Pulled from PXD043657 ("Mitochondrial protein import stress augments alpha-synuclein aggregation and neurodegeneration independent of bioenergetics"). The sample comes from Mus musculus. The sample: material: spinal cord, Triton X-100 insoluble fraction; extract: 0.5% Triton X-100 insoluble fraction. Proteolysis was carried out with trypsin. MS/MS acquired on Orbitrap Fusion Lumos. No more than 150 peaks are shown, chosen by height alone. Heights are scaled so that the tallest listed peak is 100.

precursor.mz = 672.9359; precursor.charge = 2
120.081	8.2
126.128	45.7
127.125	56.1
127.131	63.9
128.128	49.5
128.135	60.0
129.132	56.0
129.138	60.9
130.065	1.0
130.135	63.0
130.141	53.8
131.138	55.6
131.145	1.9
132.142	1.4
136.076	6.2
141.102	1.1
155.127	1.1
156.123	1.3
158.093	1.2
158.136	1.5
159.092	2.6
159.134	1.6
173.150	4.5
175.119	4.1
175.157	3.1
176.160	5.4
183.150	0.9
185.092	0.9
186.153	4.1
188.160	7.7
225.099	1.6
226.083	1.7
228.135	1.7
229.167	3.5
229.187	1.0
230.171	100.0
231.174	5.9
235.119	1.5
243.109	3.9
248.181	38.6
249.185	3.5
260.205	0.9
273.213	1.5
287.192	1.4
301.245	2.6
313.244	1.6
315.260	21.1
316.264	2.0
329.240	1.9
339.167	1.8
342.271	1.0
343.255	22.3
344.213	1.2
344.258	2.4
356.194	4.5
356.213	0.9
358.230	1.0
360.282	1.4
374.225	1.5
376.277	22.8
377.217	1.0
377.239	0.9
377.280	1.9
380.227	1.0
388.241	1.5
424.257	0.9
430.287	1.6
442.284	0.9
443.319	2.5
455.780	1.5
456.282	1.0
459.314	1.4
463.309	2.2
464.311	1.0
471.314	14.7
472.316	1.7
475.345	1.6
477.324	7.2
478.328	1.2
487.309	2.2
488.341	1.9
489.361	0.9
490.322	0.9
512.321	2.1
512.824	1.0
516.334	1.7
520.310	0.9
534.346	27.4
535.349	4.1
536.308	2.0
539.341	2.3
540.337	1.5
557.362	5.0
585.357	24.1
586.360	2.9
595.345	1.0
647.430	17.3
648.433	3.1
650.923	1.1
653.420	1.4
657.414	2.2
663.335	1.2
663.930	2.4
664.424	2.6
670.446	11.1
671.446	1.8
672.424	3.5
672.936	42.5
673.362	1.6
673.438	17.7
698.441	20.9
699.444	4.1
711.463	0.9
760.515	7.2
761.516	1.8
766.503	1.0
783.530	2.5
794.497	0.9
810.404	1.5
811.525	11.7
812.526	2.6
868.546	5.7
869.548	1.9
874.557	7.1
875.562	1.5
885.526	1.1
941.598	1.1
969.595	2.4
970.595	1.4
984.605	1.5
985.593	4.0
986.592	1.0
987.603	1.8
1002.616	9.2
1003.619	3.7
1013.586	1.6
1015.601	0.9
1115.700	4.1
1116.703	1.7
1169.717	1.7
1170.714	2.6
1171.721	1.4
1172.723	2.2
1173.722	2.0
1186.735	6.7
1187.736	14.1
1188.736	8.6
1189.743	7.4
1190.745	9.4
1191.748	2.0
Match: [+229.1629]-IQNLLGTK[+229.1629] (very high)
Modified residues: a TMT 6/10/11-plex tag on the N-terminus and a TMT 6/10/11-plex tag on K8
Calculated monoisotopic mass: 1343.8542 Da
Matched intensity: 81%
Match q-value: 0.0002
Source protein: Nesprin-1 (Syne1, Q6ZWR6)
Protein's organism: Mus musculus
Precursor neutral mass: 1343.857 Da
Peak annotations:
- 376.277: y1
- 477.324: y2
- 534.346: y3
- 647.430: y4
- 760.515: y5
- 874.557: y6
- 1002.616: y7
- 343.255: b1
- 471.314: b2
- 585.357: b3
- 698.441: b4
- 811.525: b5
- 868.546: b6
- 969.595: b7
- 459.314: y2-H2O
- 516.334: y3-H2O
- 984.605: y7-H2O
- 985.593: y7-NH3
- 794.497: b5-NH3
- 315.260: a1
- 443.319: a2
- 557.362: a3
- 670.446: a4
- 783.530: a5
- 941.598: a7
- 663.930: precursor-H2O^2
- 664.424: precursor-NH3^2
- 672.936: precursor^2
- 228.135: internal NL
- 243.109: internal QN
- 356.194: internal QNL
- 230.171: tag ion
- 126.128: tag reporter
- 127.125: tag reporter
- 127.131: tag reporter
- 128.128: tag reporter
- 128.135: tag reporter
- 129.132: tag reporter
- 129.138: tag reporter
- 130.135: tag reporter
- 130.141: tag reporter
- 131.138: tag reporter
- 131.145: tag reporter
- 132.142: tag reporter iso1
- 231.174: tag ion iso1
- 316.264: a1 iso1
- 344.258: b1 iso1
- 377.280: y1 iso1
- 472.316: b2 iso1
- 478.328: y2 iso1
- 535.349: y3 iso1
- 586.360: b3 iso1
- 648.433: y4 iso1
- 671.446: a4 iso1
- 673.438: precursor^2 iso1
- 699.444: b4 iso1
- 761.516: y5 iso1
- 812.526: b5 iso1
- 869.548: b6 iso1
- 875.562: y6 iso1
- 970.595: b7 iso1
- 986.592: y7-NH3 iso1
- 1003.619: y7 iso1